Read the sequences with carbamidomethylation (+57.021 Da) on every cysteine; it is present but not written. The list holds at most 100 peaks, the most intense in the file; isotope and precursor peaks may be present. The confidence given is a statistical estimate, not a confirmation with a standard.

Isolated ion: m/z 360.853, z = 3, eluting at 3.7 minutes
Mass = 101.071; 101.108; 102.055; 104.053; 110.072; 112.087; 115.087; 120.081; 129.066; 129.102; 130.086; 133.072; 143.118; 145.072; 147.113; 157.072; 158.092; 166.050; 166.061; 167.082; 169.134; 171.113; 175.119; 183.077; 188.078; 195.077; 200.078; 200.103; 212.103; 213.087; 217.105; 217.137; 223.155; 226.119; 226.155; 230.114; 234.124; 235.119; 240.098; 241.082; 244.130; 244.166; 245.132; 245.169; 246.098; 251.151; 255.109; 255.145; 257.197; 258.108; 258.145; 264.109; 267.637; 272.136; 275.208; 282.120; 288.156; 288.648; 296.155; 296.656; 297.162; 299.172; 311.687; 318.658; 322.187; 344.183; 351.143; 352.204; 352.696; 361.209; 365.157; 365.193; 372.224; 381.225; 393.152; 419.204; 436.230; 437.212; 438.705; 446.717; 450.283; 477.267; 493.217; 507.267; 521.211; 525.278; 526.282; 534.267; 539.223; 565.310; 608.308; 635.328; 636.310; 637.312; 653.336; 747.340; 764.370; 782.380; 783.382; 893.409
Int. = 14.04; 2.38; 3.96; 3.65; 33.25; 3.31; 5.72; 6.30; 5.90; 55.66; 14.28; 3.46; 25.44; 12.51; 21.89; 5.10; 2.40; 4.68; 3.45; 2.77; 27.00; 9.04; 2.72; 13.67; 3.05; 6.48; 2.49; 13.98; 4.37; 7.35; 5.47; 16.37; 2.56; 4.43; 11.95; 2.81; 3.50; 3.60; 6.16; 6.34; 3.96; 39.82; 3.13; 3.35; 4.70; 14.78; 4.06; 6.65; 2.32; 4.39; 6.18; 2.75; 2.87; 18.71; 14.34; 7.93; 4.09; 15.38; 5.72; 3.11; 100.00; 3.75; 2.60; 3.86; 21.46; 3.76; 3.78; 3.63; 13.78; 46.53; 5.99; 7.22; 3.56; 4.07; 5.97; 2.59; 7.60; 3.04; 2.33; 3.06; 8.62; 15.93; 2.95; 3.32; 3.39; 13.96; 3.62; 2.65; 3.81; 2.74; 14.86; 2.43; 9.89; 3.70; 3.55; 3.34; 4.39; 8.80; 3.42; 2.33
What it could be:
#1 VAQEQGSHPK, very strong
Modifications: none; Matched intensity: 35%; Cleavages seen: 7 of 9; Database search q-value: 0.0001; Protein: Myosin-14 (Myh14, Q6URW6); Location: 576-585
Peaks accounted for: 101.071 Imm-Q, 101.108 Imm-K, 102.055 Imm-E, 110.072 Imm-H, 129.102 y_1-H2O, 130.086 y_1-NH3, 143.118 a_2, 147.113 y_1, 171.113 b_2, 226.119 y_4-NH3^2+, 226.155 y_2-H2O, 244.166 y_2, 245.169 y_2 iso1, 264.109 internal-GSH-H2O, 282.120 internal-GSH, 299.172 b_3, 318.658 y_6-NH3^2+, 381.225 y_3, 446.717 y_8-H2O^2+, 507.267 y_5-H2O, 525.278 y_5, 526.282 y_5 iso1, 635.328 y_6-H2O, 636.310 y_6-NH3, 637.312 y_6-NH3 iso1, 653.336 y_6, 764.370 y_7-H2O, 782.380 y_7, 783.382 y_7 iso1, 893.409 y_8-NH3

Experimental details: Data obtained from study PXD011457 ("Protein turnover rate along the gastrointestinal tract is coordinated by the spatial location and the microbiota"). Species of origin: Mus musculus. Proteins were proteolysed with trypsin. Fragmentation mode: HCD.